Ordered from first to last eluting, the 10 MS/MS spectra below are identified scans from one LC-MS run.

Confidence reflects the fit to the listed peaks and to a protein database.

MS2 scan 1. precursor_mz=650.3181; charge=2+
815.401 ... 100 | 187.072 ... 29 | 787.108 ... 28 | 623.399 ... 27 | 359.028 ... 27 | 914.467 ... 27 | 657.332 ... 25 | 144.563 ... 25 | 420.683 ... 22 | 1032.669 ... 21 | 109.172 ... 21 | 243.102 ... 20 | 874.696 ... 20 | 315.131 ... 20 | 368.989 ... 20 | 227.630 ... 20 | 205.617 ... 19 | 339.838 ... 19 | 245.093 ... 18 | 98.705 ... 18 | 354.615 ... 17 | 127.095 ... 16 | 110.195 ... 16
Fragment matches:
b2: 187.072
b4: 315.131
y7: 657.332
y9: 815.401
y10: 914.467
Plausible peptides:
- GEAGAVGTSGPSGPR - 90%
Formula: C52H86N18O21

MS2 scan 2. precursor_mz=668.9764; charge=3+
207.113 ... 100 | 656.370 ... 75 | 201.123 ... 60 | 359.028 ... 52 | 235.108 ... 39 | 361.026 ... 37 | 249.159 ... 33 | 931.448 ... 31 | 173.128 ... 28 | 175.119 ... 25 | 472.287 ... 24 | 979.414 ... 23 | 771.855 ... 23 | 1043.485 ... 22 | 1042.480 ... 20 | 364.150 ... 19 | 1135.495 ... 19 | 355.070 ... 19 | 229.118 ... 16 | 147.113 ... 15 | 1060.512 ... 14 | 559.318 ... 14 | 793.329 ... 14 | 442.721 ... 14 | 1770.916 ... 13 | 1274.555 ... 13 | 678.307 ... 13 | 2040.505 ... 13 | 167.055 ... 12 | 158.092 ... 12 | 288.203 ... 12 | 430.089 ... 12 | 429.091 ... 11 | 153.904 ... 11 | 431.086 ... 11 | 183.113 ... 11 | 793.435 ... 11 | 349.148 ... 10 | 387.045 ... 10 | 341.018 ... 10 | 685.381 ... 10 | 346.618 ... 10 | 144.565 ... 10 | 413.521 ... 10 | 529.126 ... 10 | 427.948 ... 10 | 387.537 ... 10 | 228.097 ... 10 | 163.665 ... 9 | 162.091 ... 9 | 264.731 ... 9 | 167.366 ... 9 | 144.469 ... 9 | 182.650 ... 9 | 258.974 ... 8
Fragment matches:
y1-17: 158.092
y1: 175.119
a2: 207.113
b2: 235.108
b3: 364.150
y4: 472.287
y5: 559.318
y6: 656.370
y14(2+): 771.855
y7: 793.435
Plausible peptides:
- SFEVEETDSSTHPSPLSR - 90%
Formula: C84H129N23O34
Probable co-eluting peptide: TVGVWDSETGER, charge 2, m/z 668.31; its peaks: b2 201.123, y6 678.307, y7 793.329, y8 979.414, y10 1135.495

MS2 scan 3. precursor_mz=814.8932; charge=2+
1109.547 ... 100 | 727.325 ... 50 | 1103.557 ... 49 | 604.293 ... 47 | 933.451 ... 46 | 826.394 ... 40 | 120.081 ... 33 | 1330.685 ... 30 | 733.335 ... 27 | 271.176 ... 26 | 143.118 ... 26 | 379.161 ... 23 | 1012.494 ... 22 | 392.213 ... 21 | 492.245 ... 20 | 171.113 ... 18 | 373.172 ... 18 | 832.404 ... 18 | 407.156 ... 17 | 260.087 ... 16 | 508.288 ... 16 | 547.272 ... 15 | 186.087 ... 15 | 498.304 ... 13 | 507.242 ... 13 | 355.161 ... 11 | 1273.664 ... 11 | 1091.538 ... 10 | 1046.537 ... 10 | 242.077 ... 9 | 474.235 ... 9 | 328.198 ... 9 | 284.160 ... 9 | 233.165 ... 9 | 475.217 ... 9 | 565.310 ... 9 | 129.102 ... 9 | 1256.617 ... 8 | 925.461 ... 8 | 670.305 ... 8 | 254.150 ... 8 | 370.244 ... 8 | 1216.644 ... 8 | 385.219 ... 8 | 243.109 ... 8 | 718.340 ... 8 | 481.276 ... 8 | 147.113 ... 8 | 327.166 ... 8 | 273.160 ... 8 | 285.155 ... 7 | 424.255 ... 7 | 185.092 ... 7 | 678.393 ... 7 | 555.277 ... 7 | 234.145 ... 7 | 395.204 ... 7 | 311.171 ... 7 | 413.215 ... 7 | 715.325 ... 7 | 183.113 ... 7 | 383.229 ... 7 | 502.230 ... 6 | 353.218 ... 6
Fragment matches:
Imm-F: 120.081
y1-18: 129.102
a2: 143.118
y1: 147.113
b2: 171.113
internal GSD-18: 242.077
internal GSD: 260.087
internal PSV: 284.160
b4-18: 355.161
b4: 373.172
internal PSVV: 383.229
y4: 392.213
internal GSDF: 407.156
b5-18: 502.230
y5: 507.242
y11(2+): 555.277
y6: 670.305
y7: 727.325
y8: 826.394
y9: 925.461
y10: 1012.494
y11-18: 1091.538
y11: 1109.547
y12: 1256.617
Plausible peptides:
- IGSDFPSVVGYDGSTK - 99%
Formula: C72H109N17O26
Probable co-eluting peptide: GAGIGGLGITVEGPSESK, charge 2, m/z 814.93; its peaks: b3 186.087, y2 234.145, b6 413.215, y5 547.272, y6 604.293, y7 733.335, y8 832.404, y9 933.451, y10 1046.537, y11 1103.557, y12 1216.644, y13 1273.664, y14 1330.685

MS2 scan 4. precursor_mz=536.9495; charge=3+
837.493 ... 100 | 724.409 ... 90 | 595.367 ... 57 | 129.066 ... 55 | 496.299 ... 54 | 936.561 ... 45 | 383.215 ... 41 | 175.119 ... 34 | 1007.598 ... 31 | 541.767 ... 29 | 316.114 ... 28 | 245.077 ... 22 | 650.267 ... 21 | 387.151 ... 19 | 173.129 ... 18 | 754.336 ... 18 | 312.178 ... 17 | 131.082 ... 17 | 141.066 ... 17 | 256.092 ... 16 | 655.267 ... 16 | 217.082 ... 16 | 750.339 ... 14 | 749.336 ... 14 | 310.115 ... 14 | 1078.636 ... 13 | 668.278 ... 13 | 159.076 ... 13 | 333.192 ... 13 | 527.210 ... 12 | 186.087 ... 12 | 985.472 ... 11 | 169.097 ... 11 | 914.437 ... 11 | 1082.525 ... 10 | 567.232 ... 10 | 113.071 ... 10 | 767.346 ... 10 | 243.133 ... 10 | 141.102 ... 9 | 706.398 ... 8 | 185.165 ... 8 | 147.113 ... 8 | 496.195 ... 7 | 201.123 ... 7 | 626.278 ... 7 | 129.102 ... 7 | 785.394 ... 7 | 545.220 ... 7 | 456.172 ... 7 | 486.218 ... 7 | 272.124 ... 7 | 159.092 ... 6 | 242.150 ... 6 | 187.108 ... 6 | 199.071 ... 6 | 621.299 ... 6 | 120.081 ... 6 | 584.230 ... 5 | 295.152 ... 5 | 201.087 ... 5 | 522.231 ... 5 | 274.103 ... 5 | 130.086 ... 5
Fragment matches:
b2: 129.066
internal GT-28: 131.082
internal GT-18: 141.066
internal GT: 159.076
y1: 175.119
b3: 186.087
internal TD-18: 199.071
internal EA: 201.087
internal TD: 217.082
internal AAV: 242.150
internal IE: 243.133
internal DE: 245.077
internal GTD-18: 256.092
internal EAA: 272.124
internal GTD: 274.103
y2-17: 295.152
y2: 312.178
internal DEA: 316.114
y3: 383.215
internal DEAA: 387.151
y4: 496.299
b7-18: 584.230
y5: 595.367
b8-18: 655.267
y6-18: 706.398
y6: 724.409
b9-18: 754.336
y7: 837.493
y8: 936.561
y9: 1007.598
y10: 1078.636
Plausible peptides:
- GAGTDEAAVIEVLAHR - 99%
Formula: C68H113N21O24

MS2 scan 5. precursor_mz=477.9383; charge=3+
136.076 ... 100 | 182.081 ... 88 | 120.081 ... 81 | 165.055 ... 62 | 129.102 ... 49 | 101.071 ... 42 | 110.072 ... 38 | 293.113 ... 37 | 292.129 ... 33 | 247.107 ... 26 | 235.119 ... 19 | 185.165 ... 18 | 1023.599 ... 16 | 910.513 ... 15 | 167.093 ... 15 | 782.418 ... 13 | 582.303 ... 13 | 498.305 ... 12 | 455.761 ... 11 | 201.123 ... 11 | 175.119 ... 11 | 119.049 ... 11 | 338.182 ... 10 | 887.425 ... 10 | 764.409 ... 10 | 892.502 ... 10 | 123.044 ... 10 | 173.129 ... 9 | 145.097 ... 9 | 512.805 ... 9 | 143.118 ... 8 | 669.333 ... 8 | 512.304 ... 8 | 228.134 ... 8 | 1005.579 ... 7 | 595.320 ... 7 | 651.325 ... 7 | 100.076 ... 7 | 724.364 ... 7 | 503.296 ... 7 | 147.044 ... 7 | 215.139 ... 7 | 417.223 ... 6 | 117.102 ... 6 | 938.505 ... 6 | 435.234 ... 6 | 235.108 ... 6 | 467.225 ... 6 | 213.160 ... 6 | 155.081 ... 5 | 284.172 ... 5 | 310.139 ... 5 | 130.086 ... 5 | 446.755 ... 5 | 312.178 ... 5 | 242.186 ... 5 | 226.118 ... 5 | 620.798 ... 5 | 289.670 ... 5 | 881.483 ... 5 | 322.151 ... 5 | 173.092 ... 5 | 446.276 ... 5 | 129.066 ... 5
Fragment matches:
Imm-Q: 101.071
Imm-H: 110.072
Imm-F: 120.081
Imm-Y: 136.076
internal SL-28: 173.129
y1: 182.081
internal LV-28: 185.165
internal SL: 201.123
internal LV: 213.160
internal VQ: 228.134
internal FS: 235.108
internal PH: 235.119
b2: 242.186
y2-18: 292.129
y2-17: 293.113
y2: 310.139
internal PHS: 322.151
internal PHSL: 435.234
b8-18(2+): 446.755
b8(2+): 455.761
b9-18(2+): 503.296
b9(2+): 512.304
b9(2+) 13C: 512.805
internal PHSLF: 582.303
internal PHSLFS: 669.333
b8-18: 892.502
b8: 910.513
y8-18: 938.505
b9-18: 1005.579
b9: 1023.599
Plausible peptides:
- LKPHSLFSLVQY - 90%
Formula: C69H106N16O17
Probable co-eluting peptide: FKDIFQEIYEKEYR, charge 4, m/z 477.74; its peaks: y1 175.119, y2 338.182, y3 467.225, y4 595.320, y5 724.364, y6 887.425

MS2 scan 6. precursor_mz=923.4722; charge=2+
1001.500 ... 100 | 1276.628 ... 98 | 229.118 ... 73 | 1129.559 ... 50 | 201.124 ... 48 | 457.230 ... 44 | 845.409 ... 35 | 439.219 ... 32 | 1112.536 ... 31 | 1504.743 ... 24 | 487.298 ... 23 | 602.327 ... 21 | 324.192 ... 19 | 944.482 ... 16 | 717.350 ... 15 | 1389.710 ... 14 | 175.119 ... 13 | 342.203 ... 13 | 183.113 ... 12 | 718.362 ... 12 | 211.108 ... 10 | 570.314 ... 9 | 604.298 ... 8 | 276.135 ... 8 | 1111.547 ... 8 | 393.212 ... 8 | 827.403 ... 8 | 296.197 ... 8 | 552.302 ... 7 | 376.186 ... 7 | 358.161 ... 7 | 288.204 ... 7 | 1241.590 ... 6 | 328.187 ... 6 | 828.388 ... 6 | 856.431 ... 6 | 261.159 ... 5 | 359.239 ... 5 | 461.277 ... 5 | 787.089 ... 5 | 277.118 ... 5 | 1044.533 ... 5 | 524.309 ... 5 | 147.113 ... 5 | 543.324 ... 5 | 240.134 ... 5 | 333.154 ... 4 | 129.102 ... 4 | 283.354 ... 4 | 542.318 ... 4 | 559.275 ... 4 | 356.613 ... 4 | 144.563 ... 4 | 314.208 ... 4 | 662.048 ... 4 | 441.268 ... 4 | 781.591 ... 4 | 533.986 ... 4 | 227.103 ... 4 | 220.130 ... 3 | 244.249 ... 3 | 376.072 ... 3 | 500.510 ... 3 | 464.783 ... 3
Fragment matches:
y1: 175.119
a2: 201.124
b2-18: 211.108
b2: 229.118
internal IF: 261.159
internal FQ: 276.135
y2: 288.204
a3: 314.208
b3-18: 324.192
internal VID: 328.187
internal FQG: 333.154
b3: 342.203
y3: 359.239
internal DIF: 376.186
b4-18: 439.219
internal VIDI: 441.268
b4: 457.230
y4: 487.298
a5: 542.318
b5-18: 552.302
b5: 570.314
y5: 602.327
y6: 717.350
y7-18: 827.403
y7-17: 828.388
y7: 845.409
y8: 944.482
y9: 1001.500
y10-18: 1111.547
y10-17: 1112.536
y10: 1129.559
y11: 1276.628
y12: 1389.710
y13: 1504.743
Plausible peptides:
- EVIDIFQGVQDDQALR - 99%
Formula: C80H128N22O28

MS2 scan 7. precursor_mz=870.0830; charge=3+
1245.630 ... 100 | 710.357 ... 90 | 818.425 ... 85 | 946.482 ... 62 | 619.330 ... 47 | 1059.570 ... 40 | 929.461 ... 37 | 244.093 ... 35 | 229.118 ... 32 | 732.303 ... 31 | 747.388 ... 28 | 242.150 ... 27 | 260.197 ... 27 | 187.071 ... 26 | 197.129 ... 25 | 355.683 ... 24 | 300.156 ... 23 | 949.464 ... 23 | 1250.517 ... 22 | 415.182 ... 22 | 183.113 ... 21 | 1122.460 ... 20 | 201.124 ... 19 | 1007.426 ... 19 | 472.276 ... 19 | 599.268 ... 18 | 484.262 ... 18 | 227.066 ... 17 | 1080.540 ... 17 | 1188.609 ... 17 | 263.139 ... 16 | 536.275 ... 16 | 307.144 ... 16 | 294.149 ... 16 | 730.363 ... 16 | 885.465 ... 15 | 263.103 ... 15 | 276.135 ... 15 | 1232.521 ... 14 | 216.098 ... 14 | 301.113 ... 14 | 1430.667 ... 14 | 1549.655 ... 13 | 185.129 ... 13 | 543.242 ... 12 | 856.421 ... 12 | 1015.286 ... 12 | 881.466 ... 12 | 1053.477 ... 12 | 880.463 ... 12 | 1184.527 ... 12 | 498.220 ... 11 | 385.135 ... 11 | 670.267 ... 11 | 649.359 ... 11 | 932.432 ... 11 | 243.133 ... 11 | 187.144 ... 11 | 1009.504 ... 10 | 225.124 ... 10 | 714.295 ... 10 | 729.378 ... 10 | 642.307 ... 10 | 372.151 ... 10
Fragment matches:
internal GE: 187.071
a2: 201.124
internal QD-28: 216.098
internal EL-18: 225.124
b2: 229.118
internal QI: 242.150
internal EL: 243.133
internal QD: 244.093
y2: 260.197
internal DF: 263.103
internal FQ: 276.135
internal IGE: 300.156
internal QDQ: 372.151
b4: 415.182
b5-18: 498.220
b6-18: 599.268
y5: 619.330
b7-18: 714.295
y6-18: 729.378
y6-17: 730.363
b7: 732.303
y6: 747.388
y7: 818.425
y15-18(2+): 856.421
y8-17: 929.461
y8: 946.482
b9: 1007.426
y9: 1059.570
b10: 1122.460
y10: 1188.609
y11: 1245.630
b11: 1250.517
b14: 1549.655
Plausible peptides:
- LDGETTDFQDQIGELQAQTEELK - 99%
Formula: C110H174N28O45

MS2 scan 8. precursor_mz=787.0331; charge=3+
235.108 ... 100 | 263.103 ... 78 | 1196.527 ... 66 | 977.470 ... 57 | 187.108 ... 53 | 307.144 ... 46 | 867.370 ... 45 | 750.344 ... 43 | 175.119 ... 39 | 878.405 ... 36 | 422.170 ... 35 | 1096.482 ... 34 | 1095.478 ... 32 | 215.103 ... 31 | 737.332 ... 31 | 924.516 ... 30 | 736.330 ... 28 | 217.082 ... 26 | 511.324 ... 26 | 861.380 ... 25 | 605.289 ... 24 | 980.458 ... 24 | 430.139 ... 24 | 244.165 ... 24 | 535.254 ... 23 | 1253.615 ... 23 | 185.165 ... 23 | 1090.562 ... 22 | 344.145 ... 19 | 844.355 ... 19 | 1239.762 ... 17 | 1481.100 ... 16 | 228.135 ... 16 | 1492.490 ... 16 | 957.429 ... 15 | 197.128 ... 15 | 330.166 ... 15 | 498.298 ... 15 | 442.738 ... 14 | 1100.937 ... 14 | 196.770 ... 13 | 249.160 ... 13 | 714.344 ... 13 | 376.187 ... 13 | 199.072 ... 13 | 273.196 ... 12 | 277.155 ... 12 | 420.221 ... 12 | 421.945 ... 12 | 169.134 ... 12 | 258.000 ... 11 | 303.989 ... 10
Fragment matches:
y2: 307.144
y3: 422.170
b4-18: 430.139
y4: 535.254
y6: 750.344
b8-18: 844.355
y7-17: 861.380
y7: 878.405
b9-18: 957.429
y8: 977.470
y9: 1090.562
y10: 1253.615
Plausible peptides:
- EC(+57.02)TGLVDSLMYIVQSQIDC(+57.02)K - 90%
Formula: C99H163N25O35S3

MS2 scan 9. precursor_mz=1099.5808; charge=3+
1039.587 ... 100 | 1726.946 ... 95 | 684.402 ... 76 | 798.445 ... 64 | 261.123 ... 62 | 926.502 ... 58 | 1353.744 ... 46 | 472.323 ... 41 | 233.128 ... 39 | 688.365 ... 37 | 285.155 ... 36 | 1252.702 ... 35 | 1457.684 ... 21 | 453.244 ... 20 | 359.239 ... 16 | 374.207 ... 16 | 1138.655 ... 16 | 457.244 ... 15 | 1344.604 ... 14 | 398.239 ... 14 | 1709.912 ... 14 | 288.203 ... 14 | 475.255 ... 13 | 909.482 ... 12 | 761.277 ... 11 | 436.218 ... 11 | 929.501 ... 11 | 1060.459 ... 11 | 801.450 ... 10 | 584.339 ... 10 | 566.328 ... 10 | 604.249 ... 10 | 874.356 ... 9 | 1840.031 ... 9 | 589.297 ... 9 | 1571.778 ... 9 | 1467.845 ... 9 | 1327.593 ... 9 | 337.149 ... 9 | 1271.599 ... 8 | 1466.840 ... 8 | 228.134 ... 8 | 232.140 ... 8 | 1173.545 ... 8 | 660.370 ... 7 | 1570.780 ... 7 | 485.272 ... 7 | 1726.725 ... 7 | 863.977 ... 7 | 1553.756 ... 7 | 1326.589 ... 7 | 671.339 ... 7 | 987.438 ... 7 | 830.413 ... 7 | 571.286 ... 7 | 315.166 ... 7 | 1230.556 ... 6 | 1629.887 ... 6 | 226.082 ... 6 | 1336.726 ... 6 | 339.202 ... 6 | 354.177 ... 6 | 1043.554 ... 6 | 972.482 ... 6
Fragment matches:
internal QV: 228.134
internal PY-28: 233.128
internal PY: 261.123
b3: 285.155
y2: 288.203
internal TNV: 315.166
y3: 359.239
internal IPY: 374.207
b4: 398.239
internal LQNP: 453.244
y4: 472.323
internal PYIT: 475.255
b5: 485.272
b6-18: 566.328
b6: 584.339
internal PYITN: 589.297
y6: 684.402
internal PYITNV: 688.365
y7: 798.445
y15(2+): 863.977
y8-17: 909.482
y8: 926.502
b9: 972.482
y9: 1039.587
y10: 1138.655
b11: 1230.556
y11: 1252.702
b12-18: 1326.589
b12-17: 1327.593
y12-17: 1336.726
b12: 1344.604
y12: 1353.744
b13: 1457.684
y13: 1466.840
y13 13C: 1467.845
b14-17: 1553.756
b14: 1570.780
b14 13C: 1571.778
y14: 1629.887
y15-17: 1709.912
y15: 1726.946
y16: 1840.031
Plausible peptides:
- GQVLSVC(+57.02)VEEENIIPYITNVLQNPDLALR - 99%
Formula: C145H238N38O47S

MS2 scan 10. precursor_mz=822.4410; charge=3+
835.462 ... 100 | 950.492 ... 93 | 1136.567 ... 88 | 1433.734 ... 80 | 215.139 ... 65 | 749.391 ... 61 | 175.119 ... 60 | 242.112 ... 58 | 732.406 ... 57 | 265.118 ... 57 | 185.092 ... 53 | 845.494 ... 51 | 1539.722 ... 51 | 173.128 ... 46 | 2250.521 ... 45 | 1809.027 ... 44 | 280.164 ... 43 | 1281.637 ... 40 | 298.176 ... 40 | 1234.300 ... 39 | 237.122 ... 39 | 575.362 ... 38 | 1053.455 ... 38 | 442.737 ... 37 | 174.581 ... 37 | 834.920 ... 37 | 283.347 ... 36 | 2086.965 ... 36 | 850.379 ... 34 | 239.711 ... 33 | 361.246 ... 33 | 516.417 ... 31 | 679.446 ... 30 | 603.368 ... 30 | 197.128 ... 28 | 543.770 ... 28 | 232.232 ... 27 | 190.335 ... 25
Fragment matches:
y1: 175.119
a2: 237.122
b2: 265.118
internal LPS-18: 280.164
internal LPS: 298.176
y7: 835.462
y8: 950.492
y9: 1136.567
y12: 1433.734
Plausible peptides:
- TYVLQNSLLPSIWDTGLELFR - 90%
Formula: C115H177N27O33

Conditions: The sample analysed here came from Dicentrarchus labrax. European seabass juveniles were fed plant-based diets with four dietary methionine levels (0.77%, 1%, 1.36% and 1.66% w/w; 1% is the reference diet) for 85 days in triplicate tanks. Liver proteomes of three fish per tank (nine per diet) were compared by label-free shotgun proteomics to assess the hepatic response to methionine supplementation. Proteolysis was carried out with trypsin. Instrument: Q Exactive.